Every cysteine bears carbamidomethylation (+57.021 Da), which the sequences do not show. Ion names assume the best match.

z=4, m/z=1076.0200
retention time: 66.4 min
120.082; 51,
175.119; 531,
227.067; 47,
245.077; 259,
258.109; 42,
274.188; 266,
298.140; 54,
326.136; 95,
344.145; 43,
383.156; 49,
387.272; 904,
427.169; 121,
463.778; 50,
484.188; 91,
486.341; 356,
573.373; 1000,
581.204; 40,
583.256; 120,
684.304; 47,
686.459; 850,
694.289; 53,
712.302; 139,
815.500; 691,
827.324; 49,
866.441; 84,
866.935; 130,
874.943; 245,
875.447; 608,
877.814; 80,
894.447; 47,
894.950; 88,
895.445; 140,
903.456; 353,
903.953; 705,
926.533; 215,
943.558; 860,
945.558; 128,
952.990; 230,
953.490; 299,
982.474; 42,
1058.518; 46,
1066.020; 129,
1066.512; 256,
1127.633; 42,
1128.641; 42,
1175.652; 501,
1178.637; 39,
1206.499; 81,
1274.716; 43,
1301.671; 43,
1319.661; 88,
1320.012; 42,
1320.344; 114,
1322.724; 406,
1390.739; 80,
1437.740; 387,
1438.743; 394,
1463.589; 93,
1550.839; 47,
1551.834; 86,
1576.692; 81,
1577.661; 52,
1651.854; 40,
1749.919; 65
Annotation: [(175.12, "y1 +R"), (274.19, "y2 +V"), (387.27, "y3 +L"), (486.34, "y4 +V"), (573.37, "y5 +S"), (686.46, "y6 +L"), (815.50, "y7 +E"), (943.56, "y8 +Q"), (1175.65, "y10 +TM"), (1322.72, "y11 +F"), (1437.74, "y12 +D"), (1550.84, "y13 +L"), (926.53, "y8-NH3"), (227.07, "internal-ED-H2O"), (245.08, "internal-ED"), (258.11, "internal-QE"), (326.14, "internal-EDV-H2O"), (344.15, "internal-EDV"), (120.08, "immonium F"), (1438.74, "y12+i"), (1551.83, "y13+i")]
Candidate: ESPTLDKTCPFLERVYREDVGPCLDFTMQELSVLVR with an M+1 precursor
Confidence: 90%
PTMs: only the fixed ones
Calculated mass: 4299.1014 Da
Explained intensity: 60%
Protein match: Guanine nucleotide exchange factor for Rab-3A (RAB3IL1, Q8TBN0)
Location: 233-268

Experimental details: The sample material stems from Homo sapiens. The protease here was trypsin. Fragmentation used: HCD.